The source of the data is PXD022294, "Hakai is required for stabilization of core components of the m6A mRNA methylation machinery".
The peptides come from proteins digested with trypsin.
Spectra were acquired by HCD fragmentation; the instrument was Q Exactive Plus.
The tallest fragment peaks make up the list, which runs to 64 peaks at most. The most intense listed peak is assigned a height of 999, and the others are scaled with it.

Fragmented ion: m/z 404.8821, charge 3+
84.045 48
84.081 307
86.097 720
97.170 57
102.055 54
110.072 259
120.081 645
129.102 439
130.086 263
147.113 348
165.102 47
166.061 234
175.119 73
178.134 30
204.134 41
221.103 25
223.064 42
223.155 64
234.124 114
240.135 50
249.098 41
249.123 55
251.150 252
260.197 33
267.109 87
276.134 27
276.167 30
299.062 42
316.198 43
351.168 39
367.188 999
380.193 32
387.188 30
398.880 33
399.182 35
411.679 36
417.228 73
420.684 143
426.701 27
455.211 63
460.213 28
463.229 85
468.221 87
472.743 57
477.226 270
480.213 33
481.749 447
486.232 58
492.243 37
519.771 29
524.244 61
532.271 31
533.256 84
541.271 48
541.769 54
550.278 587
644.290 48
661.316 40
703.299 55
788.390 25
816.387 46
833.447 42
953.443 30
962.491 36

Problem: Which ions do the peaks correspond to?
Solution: y1 (147.113) | y2 (260.197) | y5(2+) (316.198) | y7 (833.447) | y7(2+) (417.228) | y8 (962.491) | y8(2+) (481.749) | y9(2+) (550.278) | y9(3+) (367.188) | b2 (251.150) | b3 (380.193) | b7(2+) (426.701) | b8 (953.443) | b8(2+) (477.226) | y1-18 (129.102) | y1-17 (130.086) | y8-18(2+) (472.743) | y9-18(2+) (541.271) | y9-17(2+) (541.769) | b8-18(2+) (468.221) | a2 (223.155) | prec-18(3+) (398.880) | internal-HE-18 (249.098) | internal-HE (267.109) | imm. E-18 (84.045) | imm. K-17 (84.081) | imm. L/I (86.097) | imm. E (102.055) | imm. H (110.072)

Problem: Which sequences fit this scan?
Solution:
* IHESDRNTIK [99%]